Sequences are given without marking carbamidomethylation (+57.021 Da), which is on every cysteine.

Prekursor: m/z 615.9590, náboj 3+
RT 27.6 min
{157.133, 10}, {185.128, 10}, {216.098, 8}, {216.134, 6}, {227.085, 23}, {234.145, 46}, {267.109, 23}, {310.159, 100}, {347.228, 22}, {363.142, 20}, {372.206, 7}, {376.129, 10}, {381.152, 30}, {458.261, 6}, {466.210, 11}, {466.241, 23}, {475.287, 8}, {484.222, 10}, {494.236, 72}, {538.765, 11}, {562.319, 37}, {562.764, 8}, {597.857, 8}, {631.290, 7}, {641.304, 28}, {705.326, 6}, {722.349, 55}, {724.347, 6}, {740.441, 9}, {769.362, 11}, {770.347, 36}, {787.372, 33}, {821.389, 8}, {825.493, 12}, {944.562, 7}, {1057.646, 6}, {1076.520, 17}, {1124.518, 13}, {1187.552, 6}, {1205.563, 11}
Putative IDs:
- HENIFEK(+226.08)CSQLSK (confidence 0.90)
Modified residues: biotinylation on K7 | Formula: C79H124N22O25S2 | Calculated monoisotopic mass: 1844.8549 Da | Error: +0.1 ppm | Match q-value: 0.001 | Protein match: Isoleucine--tRNA ligase, cytoplasmic (IleRS, Q8MSW0) | Protein's organism: Drosophila melanogaster
Peak identities:
{157.133, 10} <?>, {185.128, 10} <?>, {216.098, 8} <int SQ>, {216.134, 6} <y2-H2O>, {227.085, 23} <?>, {234.145, 46} <y2>, {267.109, 23} <b2>, {310.159, 100} <?>, {347.228, 22} <y3>, {363.142, 20} <b3-H2O>, {372.206, 7} <?>, {376.129, 10} <int CSQ>, {381.152, 30} <b3>, {458.261, 6} <y4-NH3>, {466.210, 11} <int EK(+226.08)-H2O>, {466.241, 23} <a4>, {475.287, 8} <y4>, {484.222, 10} <int EK(+226.08)>, {494.236, 72} <b4>, {538.765, 11} <y7^2>, {562.319, 37} <y5>, {562.764, 8} <b7^2>, {597.857, 8} <?>, {631.290, 7} <int FEK(+226.08)>, {641.304, 28} <b5>, {705.326, 6} <y6-NH3>, {722.349, 55} <y6>, {724.347, 6} <?>, {740.441, 9} <?>, {769.362, 11} <?>, {770.347, 36} <b6>, {787.372, 33} <?>, {821.389, 8} <?>, {825.493, 12} <?>, {944.562, 7} <?>, {1057.646, 6} <?>, {1076.520, 17} <y7>, {1124.518, 13} <b7>, {1187.552, 6} <y8-H2O>, {1205.563, 11} <y8>

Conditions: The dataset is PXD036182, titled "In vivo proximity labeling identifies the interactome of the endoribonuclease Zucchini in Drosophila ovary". Taxon: Drosophila melanogaster. Digestion protease: trypsin. How were the spectra acquired? On Orbitrap Eclipse, using HCD.